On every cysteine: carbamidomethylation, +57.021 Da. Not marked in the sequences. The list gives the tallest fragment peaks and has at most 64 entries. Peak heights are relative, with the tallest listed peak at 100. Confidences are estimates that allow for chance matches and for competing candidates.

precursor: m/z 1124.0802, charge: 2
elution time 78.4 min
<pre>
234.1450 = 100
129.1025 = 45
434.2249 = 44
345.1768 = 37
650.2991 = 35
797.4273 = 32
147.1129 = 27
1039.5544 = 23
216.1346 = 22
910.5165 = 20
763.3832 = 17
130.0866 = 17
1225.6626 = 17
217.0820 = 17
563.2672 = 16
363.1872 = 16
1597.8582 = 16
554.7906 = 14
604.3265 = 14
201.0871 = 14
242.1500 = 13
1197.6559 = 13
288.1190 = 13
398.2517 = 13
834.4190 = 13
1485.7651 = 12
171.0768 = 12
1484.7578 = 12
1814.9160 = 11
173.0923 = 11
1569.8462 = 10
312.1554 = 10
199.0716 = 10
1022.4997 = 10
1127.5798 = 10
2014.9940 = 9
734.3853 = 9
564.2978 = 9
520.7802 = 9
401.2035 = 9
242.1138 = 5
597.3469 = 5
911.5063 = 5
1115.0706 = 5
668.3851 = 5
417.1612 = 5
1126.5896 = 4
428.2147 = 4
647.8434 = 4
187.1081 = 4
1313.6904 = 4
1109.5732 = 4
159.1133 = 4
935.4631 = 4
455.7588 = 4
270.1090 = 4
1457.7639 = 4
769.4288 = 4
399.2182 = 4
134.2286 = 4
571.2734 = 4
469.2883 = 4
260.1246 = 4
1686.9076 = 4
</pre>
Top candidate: LQRAQAELESVSTALSEAESK
Confidence: 99%
Modified residues: none
Monoisotopic mass: 2246.1390 Da
Precursor error: +3.0 ppm
Bond coverage: 19 of 20
Protein: Myosin-14 (Myh14, Q6URW6)
Protein positions: 1303-1323
Species: Mus musculus
Peak assignments: 147.1129 (y(1)); 234.1450 (y(2)); 363.1872 (y(3)); 434.2249 (y(4)); 563.2672 (y(5)); 650.2991 (y(6)); 763.3832 (y(7)); 834.4190 (y(8)); 935.4631 (y(9)); 1022.4997 (y(10)); 242.1500 (b(2)); 398.2517 (b(3)); 469.2883 (b(4)); 597.3469 (b(5)); 668.3851 (b(6)); 797.4273 (b(7)); 910.5165 (b(8)); 1039.5544 (b(9)); 1126.5896 (b(10)); 1225.6626 (b(11)); 1484.7578 (b(14)); 1597.8582 (b(15)); 129.1025 (y(1)-H2O); 130.0866 (y(1)-NH3); 216.1346 (y(2)-H2O); 345.1768 (y(3)-H2O); 554.7906 (b(10)-H2O^2+); 604.3265 (b(11)-H2O^2+); 647.8434 (b(12)-H2O^2+); 769.4288 (a(7)); 1197.6559 (a(11)); 1115.0706 (p-H2O^2+); 159.1133 (int. SV-CO); 173.0923 (int. TA); 187.1081 (int. SV); 199.0716 (int. ES-H2O); 201.0871 (int. AE); 217.0820 (int. ES); 242.1138 (int. STA-H2O); 260.1246 (int. STA); 270.1090 (int. SEA-H2O); 288.1190 (int. SEA); 401.2035 (int. ALSE); 417.1612 (int. SEAE); 1485.7651 (b(14) isotope)

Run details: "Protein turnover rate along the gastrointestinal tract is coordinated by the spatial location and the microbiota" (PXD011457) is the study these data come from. The sample analysed here came from Mus musculus. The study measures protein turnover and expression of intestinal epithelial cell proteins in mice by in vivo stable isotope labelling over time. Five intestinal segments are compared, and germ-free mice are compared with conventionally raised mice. The digesting enzyme was trypsin. MS/MS fragmentation: HCD.